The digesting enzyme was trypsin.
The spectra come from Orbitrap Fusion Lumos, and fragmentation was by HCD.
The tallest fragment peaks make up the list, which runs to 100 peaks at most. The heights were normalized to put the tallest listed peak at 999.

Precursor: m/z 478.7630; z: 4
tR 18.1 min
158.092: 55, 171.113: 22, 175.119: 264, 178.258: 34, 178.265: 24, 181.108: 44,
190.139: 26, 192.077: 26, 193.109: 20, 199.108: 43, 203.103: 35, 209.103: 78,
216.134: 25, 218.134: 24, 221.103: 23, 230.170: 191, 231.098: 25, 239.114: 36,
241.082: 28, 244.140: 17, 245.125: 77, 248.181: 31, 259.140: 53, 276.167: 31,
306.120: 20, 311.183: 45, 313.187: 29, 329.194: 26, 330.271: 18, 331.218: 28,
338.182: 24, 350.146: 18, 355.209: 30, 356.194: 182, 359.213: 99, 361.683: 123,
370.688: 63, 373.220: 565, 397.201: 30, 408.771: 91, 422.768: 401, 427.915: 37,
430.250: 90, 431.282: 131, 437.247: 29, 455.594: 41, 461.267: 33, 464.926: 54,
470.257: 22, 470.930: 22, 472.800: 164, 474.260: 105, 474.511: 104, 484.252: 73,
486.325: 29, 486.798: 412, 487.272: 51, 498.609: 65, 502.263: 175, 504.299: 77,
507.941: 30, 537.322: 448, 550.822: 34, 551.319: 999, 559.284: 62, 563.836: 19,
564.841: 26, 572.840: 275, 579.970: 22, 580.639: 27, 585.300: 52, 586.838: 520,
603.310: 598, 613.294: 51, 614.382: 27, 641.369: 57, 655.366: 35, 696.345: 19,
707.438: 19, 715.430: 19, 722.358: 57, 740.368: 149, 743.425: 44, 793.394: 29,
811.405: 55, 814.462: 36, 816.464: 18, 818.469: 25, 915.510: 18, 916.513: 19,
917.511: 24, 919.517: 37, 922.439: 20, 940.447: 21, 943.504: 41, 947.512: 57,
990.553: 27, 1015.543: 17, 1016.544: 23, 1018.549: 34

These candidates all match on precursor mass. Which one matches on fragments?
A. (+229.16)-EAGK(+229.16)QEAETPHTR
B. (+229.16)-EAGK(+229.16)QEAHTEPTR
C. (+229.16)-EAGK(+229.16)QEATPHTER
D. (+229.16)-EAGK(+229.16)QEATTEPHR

Option B: (+229.16)-EAGK(+229.16)QEAHTEPTR.

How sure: 0.99
Marked peaks: 158.092 (y1-NH3); 171.113 (int(PT-CO)); 175.119 (y1); 181.108 (int(AH-CO)); 199.108 (int(PT)); 203.103 (int(TE-CO)); 209.103 (int(AH)); 221.103 (int(HT-H2O)); 230.170 (tag ion); 231.098 (int(TE)); 239.114 (int(HT)); 259.140 (y2-NH3); 276.167 (y2); 331.218 (a1); 355.209 (y3-H2O); 356.194 (y3-NH3); 359.213 (b1); 361.683 (y6-H2O++); 370.688 (y6++); 373.220 (y3); 397.201 (y7-H2O++); 422.768 (b4++); 430.250 (b2); 437.247 (b8+++); 470.930 (b9+++); 474.260 (precursor-H2O++++); 474.511 (precursor-NH3++++); 484.252 (y4-H2O); 486.325 (int(K(+229.16)Q)); 486.798 (b5++); 487.272 (b3); 502.263 (y4); 551.319 (b6++); 585.300 (y5-H2O); 586.838 (b7++); 603.310 (y5); 614.382 (int(AGK(+229.16)Q)); 655.366 (b8++); 722.358 (y6-H2O); 740.368 (y6); 793.394 (y7-H2O); 811.405 (y7); 922.439 (y8-H2O); 940.447 (y8)